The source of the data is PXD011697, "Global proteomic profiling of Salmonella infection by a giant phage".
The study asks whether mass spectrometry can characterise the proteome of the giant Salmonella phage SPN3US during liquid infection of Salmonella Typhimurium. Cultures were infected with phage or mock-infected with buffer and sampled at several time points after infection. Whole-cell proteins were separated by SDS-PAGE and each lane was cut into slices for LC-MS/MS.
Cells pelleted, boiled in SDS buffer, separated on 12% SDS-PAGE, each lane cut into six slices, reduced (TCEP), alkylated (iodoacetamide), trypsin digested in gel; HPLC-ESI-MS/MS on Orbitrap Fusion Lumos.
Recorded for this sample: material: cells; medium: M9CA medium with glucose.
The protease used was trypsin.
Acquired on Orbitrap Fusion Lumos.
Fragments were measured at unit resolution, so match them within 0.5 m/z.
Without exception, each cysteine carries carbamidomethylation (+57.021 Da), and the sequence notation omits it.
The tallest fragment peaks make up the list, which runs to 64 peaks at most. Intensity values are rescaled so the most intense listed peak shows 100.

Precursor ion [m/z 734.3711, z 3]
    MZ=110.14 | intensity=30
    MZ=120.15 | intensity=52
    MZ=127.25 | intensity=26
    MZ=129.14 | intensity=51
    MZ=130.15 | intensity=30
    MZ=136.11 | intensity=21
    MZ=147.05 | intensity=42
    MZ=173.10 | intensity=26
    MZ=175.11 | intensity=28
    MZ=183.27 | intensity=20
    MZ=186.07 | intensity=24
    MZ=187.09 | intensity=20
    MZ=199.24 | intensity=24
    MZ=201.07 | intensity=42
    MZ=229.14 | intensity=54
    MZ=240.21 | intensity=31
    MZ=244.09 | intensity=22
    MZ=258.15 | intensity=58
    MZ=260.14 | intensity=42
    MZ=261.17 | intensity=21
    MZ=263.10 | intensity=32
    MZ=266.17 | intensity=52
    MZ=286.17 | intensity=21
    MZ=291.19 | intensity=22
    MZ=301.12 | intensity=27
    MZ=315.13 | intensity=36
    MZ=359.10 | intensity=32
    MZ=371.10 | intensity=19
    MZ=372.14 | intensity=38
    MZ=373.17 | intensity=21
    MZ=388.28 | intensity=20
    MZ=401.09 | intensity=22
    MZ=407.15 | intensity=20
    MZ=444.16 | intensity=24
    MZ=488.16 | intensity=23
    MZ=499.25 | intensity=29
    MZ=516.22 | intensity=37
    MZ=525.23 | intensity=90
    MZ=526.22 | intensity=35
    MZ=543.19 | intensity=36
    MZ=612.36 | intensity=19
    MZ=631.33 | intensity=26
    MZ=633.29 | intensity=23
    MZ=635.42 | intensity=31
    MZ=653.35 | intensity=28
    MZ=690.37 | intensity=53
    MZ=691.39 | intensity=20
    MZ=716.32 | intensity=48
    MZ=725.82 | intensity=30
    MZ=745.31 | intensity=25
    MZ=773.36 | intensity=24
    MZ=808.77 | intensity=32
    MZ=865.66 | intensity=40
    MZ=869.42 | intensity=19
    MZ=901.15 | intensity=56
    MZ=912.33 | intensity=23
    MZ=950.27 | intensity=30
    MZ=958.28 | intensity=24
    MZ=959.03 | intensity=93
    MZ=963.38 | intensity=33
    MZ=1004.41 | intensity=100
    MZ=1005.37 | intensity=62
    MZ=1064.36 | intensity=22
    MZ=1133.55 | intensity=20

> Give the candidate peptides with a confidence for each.
GDIDANAFQHKPYLDQQIK (prob. 0.99)

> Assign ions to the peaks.
110.14	imm(H)
120.15	imm(F)
129.14	y1-H2O
136.11	imm(Y)
147.05	y1
173.10	b2
258.15	a3
260.14	y2
286.17	b3
371.10	y3-NH3
388.28	y3
401.09	b4
444.16	a5
499.25	y4-NH3
516.22	y4
631.33	y5
635.42	y10++
773.36	y12++
808.77	y13++
865.66	y14++
901.15	y15++
958.28	y16++
1004.41	y8
1005.37	y8 13C